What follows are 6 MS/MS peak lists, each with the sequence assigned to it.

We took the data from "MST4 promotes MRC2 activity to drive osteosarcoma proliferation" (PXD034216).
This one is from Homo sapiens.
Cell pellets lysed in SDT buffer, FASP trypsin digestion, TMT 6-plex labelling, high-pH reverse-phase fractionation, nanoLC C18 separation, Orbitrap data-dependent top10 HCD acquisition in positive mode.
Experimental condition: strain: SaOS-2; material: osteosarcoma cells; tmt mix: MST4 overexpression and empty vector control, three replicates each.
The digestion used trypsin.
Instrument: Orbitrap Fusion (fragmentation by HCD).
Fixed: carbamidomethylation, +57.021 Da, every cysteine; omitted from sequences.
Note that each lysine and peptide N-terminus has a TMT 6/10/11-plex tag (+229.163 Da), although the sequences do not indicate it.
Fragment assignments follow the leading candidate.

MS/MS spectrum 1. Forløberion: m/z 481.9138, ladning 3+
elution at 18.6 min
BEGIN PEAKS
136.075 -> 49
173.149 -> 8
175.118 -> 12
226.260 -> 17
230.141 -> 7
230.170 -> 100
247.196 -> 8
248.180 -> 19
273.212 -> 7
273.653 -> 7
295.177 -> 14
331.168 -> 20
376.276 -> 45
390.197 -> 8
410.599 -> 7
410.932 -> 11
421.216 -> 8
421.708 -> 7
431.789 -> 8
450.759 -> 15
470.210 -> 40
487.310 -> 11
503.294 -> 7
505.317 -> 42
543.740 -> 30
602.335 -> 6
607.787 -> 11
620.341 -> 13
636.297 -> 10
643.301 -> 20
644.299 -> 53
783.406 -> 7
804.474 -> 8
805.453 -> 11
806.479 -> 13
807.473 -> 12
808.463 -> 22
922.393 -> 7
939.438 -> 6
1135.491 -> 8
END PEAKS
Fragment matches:
376.276,y1
505.317,y2
620.341,y3
783.406,y4
390.197,b1
273.653,b2^2
331.168,b3^2
470.210,b5^2
487.310,y2-H2O
602.335,y3-H2O
644.299,b3-NH3
922.393,b5-NH3
136.075,Y immonium
230.170,cleaved tag
Interpretation: CRDYDEK
Certainty: 99%
Other contenders: none
Elemental formula: C55[13C]8H100N14[15N]2O20S
Precursor error: -2.3 ppm
Explained intensity: 57%
Observed mass: 1442.720 Da

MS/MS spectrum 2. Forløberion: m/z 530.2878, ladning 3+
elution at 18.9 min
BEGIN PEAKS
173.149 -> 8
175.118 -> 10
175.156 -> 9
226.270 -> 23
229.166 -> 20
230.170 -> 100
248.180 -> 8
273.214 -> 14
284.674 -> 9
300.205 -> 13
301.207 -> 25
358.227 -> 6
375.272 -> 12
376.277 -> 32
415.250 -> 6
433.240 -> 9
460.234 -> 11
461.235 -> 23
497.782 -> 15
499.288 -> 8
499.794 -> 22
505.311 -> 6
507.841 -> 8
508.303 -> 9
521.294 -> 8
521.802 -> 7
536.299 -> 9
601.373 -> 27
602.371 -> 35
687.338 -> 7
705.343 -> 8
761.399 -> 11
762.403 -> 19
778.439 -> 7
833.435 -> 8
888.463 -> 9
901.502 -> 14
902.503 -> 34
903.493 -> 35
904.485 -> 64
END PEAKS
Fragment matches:
376.277,y1
536.299,y2
778.439,y4
358.227,b1
761.399,y4-NH3
230.170,cleaved tag
Interpretation: QTHSQELCK
Certainty: 90%
Other contenders: none
Elemental formula: C61[13C]8H115N17[15N]2O21S
Precursor error: -1.8 ppm
Explained intensity: 23%
Observed mass: 1587.842 Da

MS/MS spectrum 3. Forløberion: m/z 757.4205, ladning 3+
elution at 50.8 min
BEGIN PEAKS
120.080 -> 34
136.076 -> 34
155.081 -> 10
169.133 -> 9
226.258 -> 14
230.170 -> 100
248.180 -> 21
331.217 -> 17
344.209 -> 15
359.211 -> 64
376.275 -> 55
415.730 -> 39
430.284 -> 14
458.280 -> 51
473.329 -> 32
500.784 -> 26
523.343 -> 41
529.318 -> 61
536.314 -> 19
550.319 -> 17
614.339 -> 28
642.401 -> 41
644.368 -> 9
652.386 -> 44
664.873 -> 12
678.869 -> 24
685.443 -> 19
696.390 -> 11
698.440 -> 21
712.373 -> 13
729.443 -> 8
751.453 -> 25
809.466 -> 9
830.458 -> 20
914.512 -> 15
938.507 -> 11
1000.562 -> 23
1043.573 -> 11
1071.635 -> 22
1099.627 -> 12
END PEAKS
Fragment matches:
376.275,y1
523.343,y2
652.386,y3
751.453,y4
914.512,y5
830.458,b5
415.730,b5^2
1000.562,b7
500.784,b7^2
1099.627,b8
550.319,b8^2
678.869,b10^2
1071.635,a8
120.080,F immonium
136.076,Y immonium
230.170,cleaved tag
Interpretation: RLSEDLGVQEYVEFK
Certainty: 99%
Other contenders: none
Elemental formula: C97[13C]8H166N22[15N]2O31
Precursor error: +1.6 ppm
Explained intensity: 50%
Observed mass: 2269.240 Da

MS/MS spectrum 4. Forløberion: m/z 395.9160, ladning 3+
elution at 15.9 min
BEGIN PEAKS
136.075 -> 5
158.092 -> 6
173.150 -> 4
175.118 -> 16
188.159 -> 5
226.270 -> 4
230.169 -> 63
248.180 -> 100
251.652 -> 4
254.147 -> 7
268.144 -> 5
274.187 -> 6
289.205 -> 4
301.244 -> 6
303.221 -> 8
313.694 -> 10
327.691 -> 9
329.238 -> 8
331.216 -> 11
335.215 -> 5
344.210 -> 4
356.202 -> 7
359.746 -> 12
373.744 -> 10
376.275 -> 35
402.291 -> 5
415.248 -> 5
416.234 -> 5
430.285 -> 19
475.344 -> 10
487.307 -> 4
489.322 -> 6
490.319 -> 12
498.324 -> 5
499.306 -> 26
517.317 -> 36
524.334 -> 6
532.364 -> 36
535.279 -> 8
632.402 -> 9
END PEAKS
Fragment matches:
376.275,y1
475.344,y2
532.364,y3
335.215,y4^2
331.216,b1
430.285,b2
517.317,b3
327.691,b4^2
356.202,b5^2
499.306,b3-H2O
303.221,a1
402.291,a2
489.322,a3
230.169,cleaved tag
Interpretation: TVSHGVK
Certainty: 99%
Other contenders: none
Elemental formula: C47[13C]8H94N12[15N]2O14
Precursor error: -1.8 ppm
Explained intensity: 51%
Observed mass: 1184.726 Da

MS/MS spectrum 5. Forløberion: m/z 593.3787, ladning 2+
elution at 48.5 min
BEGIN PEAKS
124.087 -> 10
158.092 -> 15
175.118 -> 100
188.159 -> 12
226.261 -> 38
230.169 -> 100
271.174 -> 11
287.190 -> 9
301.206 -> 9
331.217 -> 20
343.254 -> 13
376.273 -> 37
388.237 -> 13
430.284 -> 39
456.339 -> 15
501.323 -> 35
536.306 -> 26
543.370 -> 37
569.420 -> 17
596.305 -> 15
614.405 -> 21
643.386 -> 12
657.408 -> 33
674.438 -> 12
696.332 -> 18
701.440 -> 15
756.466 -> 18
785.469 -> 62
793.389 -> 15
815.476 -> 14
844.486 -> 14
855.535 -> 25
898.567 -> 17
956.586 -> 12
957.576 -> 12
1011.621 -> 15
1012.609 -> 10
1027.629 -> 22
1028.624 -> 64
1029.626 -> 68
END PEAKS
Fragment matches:
175.118,y1
643.386,y5
756.466,y6
855.535,y7
331.217,b1
430.284,b2
543.370,b3
657.408,b4
785.469,b5
898.567,b6
1011.621,b7
158.092,y1-NH3
271.174,y2-NH3
230.169,cleaved tag
Interpretation: TVLNQILR
Certainty: 99%
Other contenders: none
Elemental formula: C50[13C]4H97N14[15N]O14
Precursor error: -1.3 ppm
Explained intensity: 48%
Observed mass: 1184.743 Da

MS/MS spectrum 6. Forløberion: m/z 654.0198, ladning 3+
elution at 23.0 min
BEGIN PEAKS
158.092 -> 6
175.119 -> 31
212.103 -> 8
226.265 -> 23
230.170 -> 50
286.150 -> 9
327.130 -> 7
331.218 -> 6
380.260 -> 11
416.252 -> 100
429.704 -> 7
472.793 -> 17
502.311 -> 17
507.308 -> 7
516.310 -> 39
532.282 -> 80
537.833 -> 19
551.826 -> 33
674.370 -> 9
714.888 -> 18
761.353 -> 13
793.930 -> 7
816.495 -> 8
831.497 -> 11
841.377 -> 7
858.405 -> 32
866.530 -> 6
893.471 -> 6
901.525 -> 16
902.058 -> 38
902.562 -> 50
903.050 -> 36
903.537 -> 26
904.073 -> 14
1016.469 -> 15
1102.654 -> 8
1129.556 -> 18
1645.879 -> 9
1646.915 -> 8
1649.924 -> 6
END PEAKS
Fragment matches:
175.119,y1
532.282,y5
761.353,y7
858.405,y8
429.704,y8^2
1016.469,y10
1129.556,y11
831.497,b3
416.252,b3^2
472.793,b4^2
516.310,b5^2
1102.654,b6
551.826,b6^2
714.888,b9^2
793.930,b11^2
893.471,b13^2
158.092,y1-NH3
286.150,y2-NH3
841.377,y8-NH3
507.308,b5-H2O^2
331.218,a1
212.103,internal-PN
327.130,internal-PND
230.170,cleaved tag
Interpretation: EKDISAPNDGTAQR
Certainty: 99%
Other contenders: none
Elemental formula: C76[13C]8H140N22[15N]2O29
Precursor error: -2.6 ppm
Explained intensity: 64%
Observed mass: 1959.038 Da